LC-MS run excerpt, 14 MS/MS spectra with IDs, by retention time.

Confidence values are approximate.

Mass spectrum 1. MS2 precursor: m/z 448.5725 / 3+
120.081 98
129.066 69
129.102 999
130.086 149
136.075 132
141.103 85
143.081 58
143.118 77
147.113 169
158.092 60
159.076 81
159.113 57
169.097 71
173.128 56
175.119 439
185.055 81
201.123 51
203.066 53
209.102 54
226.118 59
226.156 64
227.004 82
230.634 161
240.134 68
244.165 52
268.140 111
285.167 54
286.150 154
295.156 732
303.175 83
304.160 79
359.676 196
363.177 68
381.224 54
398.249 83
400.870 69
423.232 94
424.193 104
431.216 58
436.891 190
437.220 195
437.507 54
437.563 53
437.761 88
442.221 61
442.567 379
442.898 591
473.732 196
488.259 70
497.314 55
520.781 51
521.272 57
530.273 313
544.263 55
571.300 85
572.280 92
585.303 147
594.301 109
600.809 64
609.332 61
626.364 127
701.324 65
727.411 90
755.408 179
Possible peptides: {"QRIVEEERER": "very strong, 99%"}
Order not shown by the fragments: Q1-R2
Fragment ions: 158.092: y1-NH3, 175.119: y1, 230.634: y3²⁺, 268.140: b2-NH3, 285.167: b2, 286.150: y2-H2O, 295.156: y4²⁺, 304.160: y2, 359.676: y5²⁺, 381.224: b3-NH3, 398.249: b3, 424.193: y6²⁺, 442.567: precursor-H2O³⁺, 442.898: precursor-NH3³⁺, 473.732: y7²⁺, 497.314: b4, 520.781: b8²⁺, 521.272: y8-H2O²⁺, 530.273: y8²⁺, 571.300: y4-H2O, 572.280: y4-NH3, 585.303: b9²⁺, 609.332: b5-NH3, 626.364: b5, 701.324: y5-NH3, 727.411: a6, 755.408: b6

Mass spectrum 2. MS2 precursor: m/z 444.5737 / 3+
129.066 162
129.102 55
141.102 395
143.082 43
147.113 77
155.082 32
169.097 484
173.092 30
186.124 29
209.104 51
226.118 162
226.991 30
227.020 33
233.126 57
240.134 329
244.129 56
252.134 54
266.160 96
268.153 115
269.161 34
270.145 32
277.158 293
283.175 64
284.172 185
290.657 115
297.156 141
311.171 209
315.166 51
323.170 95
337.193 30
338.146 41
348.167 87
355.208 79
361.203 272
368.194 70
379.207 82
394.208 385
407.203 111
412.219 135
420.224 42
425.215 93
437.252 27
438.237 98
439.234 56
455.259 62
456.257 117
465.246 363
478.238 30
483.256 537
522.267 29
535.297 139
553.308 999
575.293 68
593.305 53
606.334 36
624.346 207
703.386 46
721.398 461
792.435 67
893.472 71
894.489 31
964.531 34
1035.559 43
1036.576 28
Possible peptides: {"GAPAAATAPAPTAHK": "very strong, 99%"}
Order not shown by the fragments: G1-A2
Fragment ions: 129.066: b2, 129.102: y1-H2O, 141.102: int AP-CO, 143.082: int AA, 147.113: y1, 155.082: int AT-H2O, 169.097: int AP, 173.092: int AT, 209.104: int AH, 226.118: b3, 240.134: int APA, 244.129: int AAT, 252.134: int TAP-H2O, 266.160: y2-H2O, 268.153: y5-H2O²⁺, 269.161: a4, 270.145: int TAP, 277.158: y5²⁺, 284.172: y2, 297.156: b4, 311.171: int APAA, 315.166: int AAAT, 355.208: y3, 361.203: y7²⁺, 368.194: b5, 407.203: int PTAH, 412.219: int PAAAT, 438.237: int PAPTA, 439.234: b6, 456.257: y4, 483.256: int PAAATA, 522.267: b7-H2O, 535.297: y5-H2O, 553.308: y5, 575.293: int PAPTAH, 593.305: b14²⁺, 606.334: y6-H2O, 624.346: y6, 703.386: y7-H2O, 721.398: y7, 792.435: y8, 1035.559: y11

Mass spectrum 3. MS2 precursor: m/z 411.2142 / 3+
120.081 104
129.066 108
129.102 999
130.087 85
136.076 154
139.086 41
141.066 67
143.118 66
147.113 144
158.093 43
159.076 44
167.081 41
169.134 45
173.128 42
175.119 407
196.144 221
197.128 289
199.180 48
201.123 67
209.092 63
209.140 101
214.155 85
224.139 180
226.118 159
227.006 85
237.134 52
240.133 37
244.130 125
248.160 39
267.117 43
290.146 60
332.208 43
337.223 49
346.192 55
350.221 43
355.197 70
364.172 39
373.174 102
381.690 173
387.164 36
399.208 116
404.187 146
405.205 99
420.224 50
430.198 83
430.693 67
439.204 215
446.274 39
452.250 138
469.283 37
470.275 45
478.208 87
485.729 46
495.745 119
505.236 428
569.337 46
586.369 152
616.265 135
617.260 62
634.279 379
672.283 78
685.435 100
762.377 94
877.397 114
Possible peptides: {"QLIDKETNDR": "very strong, 99%"}
Order not shown by the fragments: Q1-L2
Fragment ions: 158.093: y1-NH3, 175.119: y1, 214.155: a2, 224.139: b2-H2O, 244.130: int DK, 290.146: y2, 337.223: b3-H2O, 355.197: b6-H2O²⁺, 373.174: y6-NH3²⁺, 381.690: y6²⁺, 387.164: y3-NH3, 404.187: y3, 430.198: y7-H2O²⁺, 430.693: y7-NH3²⁺, 439.204: y7²⁺, 452.250: b4-H2O, 495.745: y8²⁺, 505.236: y4, 616.265: y5-H2O, 634.279: y5, 762.377: y6, 877.397: y7

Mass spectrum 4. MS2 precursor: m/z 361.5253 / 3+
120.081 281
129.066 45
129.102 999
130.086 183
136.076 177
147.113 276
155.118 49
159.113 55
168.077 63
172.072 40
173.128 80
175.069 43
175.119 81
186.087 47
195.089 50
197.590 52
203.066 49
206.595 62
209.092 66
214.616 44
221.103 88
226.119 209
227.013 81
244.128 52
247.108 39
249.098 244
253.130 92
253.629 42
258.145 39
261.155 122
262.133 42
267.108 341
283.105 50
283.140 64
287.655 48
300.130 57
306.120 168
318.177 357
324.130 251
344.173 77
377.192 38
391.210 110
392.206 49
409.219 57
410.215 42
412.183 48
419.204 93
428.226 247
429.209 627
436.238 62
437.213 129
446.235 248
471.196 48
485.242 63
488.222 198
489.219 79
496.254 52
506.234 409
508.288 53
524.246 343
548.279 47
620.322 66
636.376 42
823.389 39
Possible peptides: {"EHGLSIQGNK": "very strong, 99%"}
Order not shown by the fragments: E1-H2
Fragment ions: 129.102: y1-H2O, 130.086: y1-NH3, 147.113: y1, 172.072: int GN, 186.087: int QG, 195.089: int HG, 244.128: y2-NH3, 249.098: b2-H2O, 258.145: int GLS, 261.155: y2, 267.108: b2, 300.130: int QGN, 306.120: b3-H2O, 318.177: y3, 324.130: b3, 409.219: a4, 419.204: b4-H2O, 428.226: y4-H2O, 429.209: y4-NH3, 437.213: b4, 446.235: y4, 496.254: a5, 506.234: b5-H2O, 524.246: b5

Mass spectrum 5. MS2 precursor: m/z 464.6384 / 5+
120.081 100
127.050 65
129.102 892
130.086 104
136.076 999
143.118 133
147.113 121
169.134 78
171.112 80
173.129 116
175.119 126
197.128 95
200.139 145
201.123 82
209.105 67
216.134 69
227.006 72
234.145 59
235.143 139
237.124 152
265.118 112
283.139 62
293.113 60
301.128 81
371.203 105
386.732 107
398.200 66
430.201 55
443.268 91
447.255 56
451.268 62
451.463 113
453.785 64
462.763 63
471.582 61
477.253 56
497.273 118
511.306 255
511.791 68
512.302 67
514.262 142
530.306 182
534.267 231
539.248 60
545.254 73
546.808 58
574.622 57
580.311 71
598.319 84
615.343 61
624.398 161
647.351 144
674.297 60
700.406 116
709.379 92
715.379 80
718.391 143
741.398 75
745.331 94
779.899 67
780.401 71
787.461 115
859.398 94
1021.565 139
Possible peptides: {"GDKPVTYEEAHAPHYIAHRK": "very strong, 99%"}
Order not shown by the fragments: G1-P4, E9-A10, A17-R19
Fragment ions: 129.102: y1-H2O, 130.086: y1-NH3, 136.076: imm(Y), 147.113: y1, 283.139: b3-H2O, 398.200: b4, 462.763: y7²⁺, 477.253: y12³⁺, 497.273: b5, 511.306: y4, 546.808: y9²⁺, 574.622: y14³⁺, 580.311: b6-H2O, 598.319: b6, 615.343: y10²⁺, 624.398: y5, 715.379: y12²⁺, 779.899: y13²⁺, 780.401: y13²⁺ 13C, 787.461: y6, 1021.565: y8

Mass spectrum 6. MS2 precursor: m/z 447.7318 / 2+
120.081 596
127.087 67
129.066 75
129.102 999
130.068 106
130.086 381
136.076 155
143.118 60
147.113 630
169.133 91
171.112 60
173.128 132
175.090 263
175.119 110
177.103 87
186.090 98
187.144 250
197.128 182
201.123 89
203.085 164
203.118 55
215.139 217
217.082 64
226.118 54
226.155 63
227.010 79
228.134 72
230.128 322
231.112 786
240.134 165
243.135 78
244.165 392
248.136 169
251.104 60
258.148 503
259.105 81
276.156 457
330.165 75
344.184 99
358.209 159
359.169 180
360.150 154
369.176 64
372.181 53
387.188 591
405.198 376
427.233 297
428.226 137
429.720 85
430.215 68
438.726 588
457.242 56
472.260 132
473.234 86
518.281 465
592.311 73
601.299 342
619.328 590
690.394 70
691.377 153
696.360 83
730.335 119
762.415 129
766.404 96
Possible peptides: {"QFTLEEK": "very strong, 99%"}
Order not shown by the fragments: none
Fragment ions: 120.081: imm(F), 129.102: y1-H2O, 130.086: y1-NH3, 147.113: y1, 187.144: int TL-CO, 197.128: int TL-H2O, 215.139: int TL, 243.135: int LE, 248.136: a2, 258.148: y2-H2O, 259.105: b2-NH3, 276.156: y2, 344.184: int TLE, 359.169: b3-H2O, 387.188: y3-H2O, 405.198: y3, 438.726: precursor-H2O²⁺, 472.260: b4-H2O, 473.234: b4-NH3, 518.281: y4, 601.299: b5-H2O, 619.328: y5, 730.335: b6-H2O, 766.404: y6

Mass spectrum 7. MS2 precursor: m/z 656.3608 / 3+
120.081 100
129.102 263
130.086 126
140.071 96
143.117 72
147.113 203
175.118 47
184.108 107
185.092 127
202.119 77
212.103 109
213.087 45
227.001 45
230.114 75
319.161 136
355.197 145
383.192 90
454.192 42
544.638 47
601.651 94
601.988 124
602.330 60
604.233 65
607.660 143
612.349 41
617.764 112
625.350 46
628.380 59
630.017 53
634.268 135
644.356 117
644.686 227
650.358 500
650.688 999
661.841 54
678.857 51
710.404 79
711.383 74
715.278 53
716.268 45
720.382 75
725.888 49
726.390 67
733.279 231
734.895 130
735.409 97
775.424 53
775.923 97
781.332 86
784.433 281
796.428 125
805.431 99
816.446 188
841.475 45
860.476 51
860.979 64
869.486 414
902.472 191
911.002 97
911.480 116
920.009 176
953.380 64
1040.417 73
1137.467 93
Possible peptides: {"QTGIVLNRPVLRGEDGDK": "strong, 90%"}
Order not shown by the fragments: G3-I4, L6-D15, G16-D17
Fragment ions: 129.102: y1-H2O, 130.086: y1-NH3, 147.113: y1, 202.119: a2, 212.103: b2-H2O, 213.087: b2-NH3, 230.114: b2, 319.161: y3, 383.192: b4-NH3, 650.358: precursor-H2O³⁺, 650.688: precursor-NH3³⁺, 725.888: y13-H2O²⁺, 726.390: y13-NH3²⁺, 734.895: y13²⁺, 775.424: y14-H2O²⁺, 775.923: y14-NH3²⁺, 784.433: y14²⁺, 816.446: b15-NH3²⁺, 860.476: y16-H2O²⁺, 860.979: y16-NH3²⁺, 869.486: y16²⁺, 902.472: b17-NH3²⁺, 920.009: y17²⁺
Likely also present: KNDMDEPPSGDFGGDEEK (3+, m/z 656.27): 634.268: y6, 733.279: b6, 953.380: y9, 1040.417: y10, 1137.467: y11

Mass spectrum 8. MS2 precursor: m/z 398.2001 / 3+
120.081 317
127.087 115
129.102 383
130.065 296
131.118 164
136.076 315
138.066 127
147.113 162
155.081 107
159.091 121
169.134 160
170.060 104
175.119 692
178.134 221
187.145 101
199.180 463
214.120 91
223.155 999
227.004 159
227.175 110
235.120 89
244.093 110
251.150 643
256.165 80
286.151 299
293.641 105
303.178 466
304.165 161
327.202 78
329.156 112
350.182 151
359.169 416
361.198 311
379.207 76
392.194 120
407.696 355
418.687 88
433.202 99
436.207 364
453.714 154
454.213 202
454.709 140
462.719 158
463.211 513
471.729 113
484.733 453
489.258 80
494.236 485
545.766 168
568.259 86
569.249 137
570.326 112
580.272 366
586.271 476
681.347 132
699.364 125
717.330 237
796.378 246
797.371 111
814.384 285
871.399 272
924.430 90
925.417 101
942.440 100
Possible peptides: {"HLAGYFNNTR": "strong, 90%"}
Order not shown by the fragments: H1-L2, Y5-T9
Fragment ions: 120.081: imm(F), 136.076: imm(Y), 175.119: y1, 223.155: a2, 251.150: b2, 361.198: b4-H2O, 379.207: b4, 392.194: precursor-H2O³⁺, 407.696: y6²⁺, 436.207: y7²⁺, 462.719: y8-H2O²⁺, 463.211: y8-NH3²⁺, 471.729: y8²⁺, 796.378: y6-H2O, 814.384: y6, 871.399: y7, 924.430: y8-H2O, 925.417: y8-NH3, 942.440: y8

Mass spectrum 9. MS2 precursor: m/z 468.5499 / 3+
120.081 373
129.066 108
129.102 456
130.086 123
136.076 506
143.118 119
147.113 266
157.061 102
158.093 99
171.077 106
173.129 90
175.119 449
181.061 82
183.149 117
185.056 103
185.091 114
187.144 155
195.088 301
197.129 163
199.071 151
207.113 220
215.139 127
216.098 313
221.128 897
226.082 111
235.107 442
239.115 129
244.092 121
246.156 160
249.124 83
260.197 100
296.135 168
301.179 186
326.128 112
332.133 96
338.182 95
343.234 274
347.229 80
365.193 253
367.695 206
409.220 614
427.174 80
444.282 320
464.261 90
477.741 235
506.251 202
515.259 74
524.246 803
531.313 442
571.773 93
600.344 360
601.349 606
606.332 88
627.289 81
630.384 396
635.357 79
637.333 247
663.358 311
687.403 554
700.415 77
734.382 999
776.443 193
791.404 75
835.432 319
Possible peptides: {"NEMGHTPLDYAR": "very strong, 99%"}
Order not shown by the fragments: N1-E2, G4-H5
Fragment ions: 136.076: imm(Y), 158.093: y1-NH3, 175.119: y1, 216.098: a2, 226.082: b2-H2O, 244.092: b2, 246.156: y2, 296.135: int GHT, 326.128: int MGH, 367.695: y6²⁺, 409.220: y3, 427.174: int MGHT, 477.741: y8-H2O²⁺, 506.251: y9-H2O²⁺, 515.259: y9²⁺, 524.246: y4, 571.773: y10-H2O²⁺, 637.333: y5, 734.382: y6, 835.432: y7
Likely also present: LNHVAAGLVSPSLK (3+, m/z 469.28): 147.113: y1, 260.197: y2, 347.229: y3, 365.193: b3, 444.282: y4, 464.261: b4, 531.313: y5, 606.332: b6, 630.384: y6, 663.358: b7, 776.443: b8

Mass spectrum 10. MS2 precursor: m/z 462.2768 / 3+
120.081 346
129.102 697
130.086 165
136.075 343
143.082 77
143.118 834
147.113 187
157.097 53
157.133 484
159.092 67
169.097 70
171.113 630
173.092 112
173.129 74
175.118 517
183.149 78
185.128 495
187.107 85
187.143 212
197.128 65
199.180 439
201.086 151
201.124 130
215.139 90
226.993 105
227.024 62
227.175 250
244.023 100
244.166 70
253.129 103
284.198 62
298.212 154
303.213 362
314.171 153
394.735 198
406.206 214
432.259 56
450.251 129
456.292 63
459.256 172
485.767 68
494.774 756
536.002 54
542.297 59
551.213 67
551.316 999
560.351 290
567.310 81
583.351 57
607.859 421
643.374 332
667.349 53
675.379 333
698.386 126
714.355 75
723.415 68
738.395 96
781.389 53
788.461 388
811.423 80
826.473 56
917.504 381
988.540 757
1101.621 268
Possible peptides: {"VAILAELDKEKR": "very strong, 99%"}
Order not shown by the fragments: none
Fragment ions: 143.118: a2, 157.133: int AI-CO, 171.113: b2, 173.092: int AE-CO, 175.118: y1, 185.128: int AI, 199.180: int IL-CO, 201.086: int AE, 227.175: int IL, 284.198: b3, 298.212: int AIL, 303.213: y2, 314.171: int LAE, 394.735: y6²⁺, 432.259: y3, 450.251: y7-H2O²⁺, 459.256: y7²⁺, 485.767: y8-H2O²⁺, 494.774: y8²⁺, 551.316: y9²⁺, 560.351: y4, 607.859: y10²⁺, 643.374: y11²⁺, 675.379: y5, 788.461: y6, 917.504: y7, 988.540: y8, 1101.621: y9

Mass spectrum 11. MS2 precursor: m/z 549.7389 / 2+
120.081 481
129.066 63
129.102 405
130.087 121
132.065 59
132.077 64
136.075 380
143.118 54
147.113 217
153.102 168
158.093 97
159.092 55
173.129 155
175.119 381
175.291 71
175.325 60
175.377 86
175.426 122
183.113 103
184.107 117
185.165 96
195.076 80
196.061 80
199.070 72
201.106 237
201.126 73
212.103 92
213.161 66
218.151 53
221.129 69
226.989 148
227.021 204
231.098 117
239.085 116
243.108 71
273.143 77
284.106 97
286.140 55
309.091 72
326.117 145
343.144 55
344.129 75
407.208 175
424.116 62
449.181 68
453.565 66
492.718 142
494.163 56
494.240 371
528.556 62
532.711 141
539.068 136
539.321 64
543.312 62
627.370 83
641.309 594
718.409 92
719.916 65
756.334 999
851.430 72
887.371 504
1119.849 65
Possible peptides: {"NPMDFSTMR": "very strong, 99%"}
Order not shown by the fragments: T7-M8
Fragment ions: 120.081: imm(F), 158.093: y1-NH3, 175.119: y1, 184.107: a2, 195.076: b2-NH3, 212.103: b2, 326.117: b3-NH3, 343.144: b3, 344.129: int PMD, 407.208: y3, 492.718: y8²⁺, 494.240: y4, 641.309: y5, 756.334: y6, 887.371: y7

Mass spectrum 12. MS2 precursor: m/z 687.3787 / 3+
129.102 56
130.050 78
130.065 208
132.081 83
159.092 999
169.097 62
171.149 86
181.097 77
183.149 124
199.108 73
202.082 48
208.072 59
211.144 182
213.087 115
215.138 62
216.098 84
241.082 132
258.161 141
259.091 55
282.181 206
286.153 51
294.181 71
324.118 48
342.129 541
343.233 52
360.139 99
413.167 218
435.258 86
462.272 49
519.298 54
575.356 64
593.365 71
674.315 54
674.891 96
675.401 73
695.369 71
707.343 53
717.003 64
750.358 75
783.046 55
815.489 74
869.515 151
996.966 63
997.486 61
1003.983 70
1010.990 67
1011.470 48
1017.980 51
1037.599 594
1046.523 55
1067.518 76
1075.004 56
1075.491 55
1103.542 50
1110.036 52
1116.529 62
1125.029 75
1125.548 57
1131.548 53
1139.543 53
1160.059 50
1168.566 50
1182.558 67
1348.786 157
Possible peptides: {"(+42.01)-SETAPLAPTIPAPAEKTPVK": "strong, 90%"}
Order not shown by the fragments: P5-A7, P8-I10, P11-A12, P13-T17, P18-K20
Fragment ions: 129.102: y1-H2O, 130.050: b1, 241.082: b2-H2O, 259.091: b2, 282.181: int APL, 342.129: b3-H2O, 343.233: y3, 360.139: b3, 413.167: b4-H2O, 435.258: y8²⁺, 462.272: y9-NH3²⁺, 519.298: y10²⁺, 593.365: int PLAPTI, 674.891: y13²⁺, 815.489: y16²⁺, 869.515: y8, 1037.599: y10, 1348.786: y13

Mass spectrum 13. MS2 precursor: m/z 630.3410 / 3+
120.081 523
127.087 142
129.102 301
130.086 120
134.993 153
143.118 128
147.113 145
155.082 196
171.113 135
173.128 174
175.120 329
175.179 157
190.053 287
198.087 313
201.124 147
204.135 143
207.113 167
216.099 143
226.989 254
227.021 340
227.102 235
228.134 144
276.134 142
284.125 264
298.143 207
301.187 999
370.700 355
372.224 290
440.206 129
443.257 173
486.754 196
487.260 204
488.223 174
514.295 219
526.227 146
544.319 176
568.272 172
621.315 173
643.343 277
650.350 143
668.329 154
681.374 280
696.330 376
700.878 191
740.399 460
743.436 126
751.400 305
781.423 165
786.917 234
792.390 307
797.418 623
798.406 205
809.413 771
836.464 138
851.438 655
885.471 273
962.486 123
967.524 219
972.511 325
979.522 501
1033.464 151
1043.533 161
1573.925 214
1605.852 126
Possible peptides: {"LPGEGNAGLLGLGPEAAAPGK": "very strong, 99%"}
Order not shown by the fragments: L1-N6, A7-G8
Fragment ions: 129.102: y1-H2O, 130.086: y1-NH3, 147.113: y1, 204.135: y2, 228.134: int GLG, 284.125: int PGE, 301.187: y3, 370.700: y8²⁺, 372.224: y4, 443.257: y5, 514.295: y6, 526.227: int PGEGNA, 568.272: b6, 643.343: y7, 696.330: b8, 740.399: y8, 781.423: a9, 792.390: b9-NH3, 797.418: y9, 809.413: b9, 962.486: b11-NH3, 967.524: y11, 979.522: b11

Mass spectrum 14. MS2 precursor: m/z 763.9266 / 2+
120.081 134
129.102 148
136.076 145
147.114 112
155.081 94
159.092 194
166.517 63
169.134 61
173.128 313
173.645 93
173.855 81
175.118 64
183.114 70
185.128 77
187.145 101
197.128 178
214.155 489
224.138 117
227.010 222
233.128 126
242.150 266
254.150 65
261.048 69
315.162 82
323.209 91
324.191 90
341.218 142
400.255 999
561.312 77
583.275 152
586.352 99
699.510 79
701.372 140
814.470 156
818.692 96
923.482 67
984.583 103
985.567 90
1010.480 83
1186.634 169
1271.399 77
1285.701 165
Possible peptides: {"QLVSDGLLDSVPGVK": "very strong, 99%"}
Order not shown by the fragments: Q1-L2, S4-D5, G6-L7, S10-V11, P12-V14
Fragment ions: 129.102: y1-H2O, 147.114: y1, 155.081: int PG, 169.134: int VP-CO, 197.128: int VP, 214.155: a2, 224.138: b2-H2O, 242.150: b2, 254.150: int VPG, 323.209: b3-H2O, 324.191: b3-NH3, 341.218: b3, 400.255: y4, 583.275: b6-NH3, 586.352: y6, 701.372: y7, 814.470: y8, 923.482: b9-H2O, 984.583: y10, 1186.634: y12, 1285.701: y13

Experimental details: Sample source (organism): Homo sapiens. The peptides come from proteins digested with trypsin. MS instrument: Orbitrap Exploris 480 | fragmentation: HCD.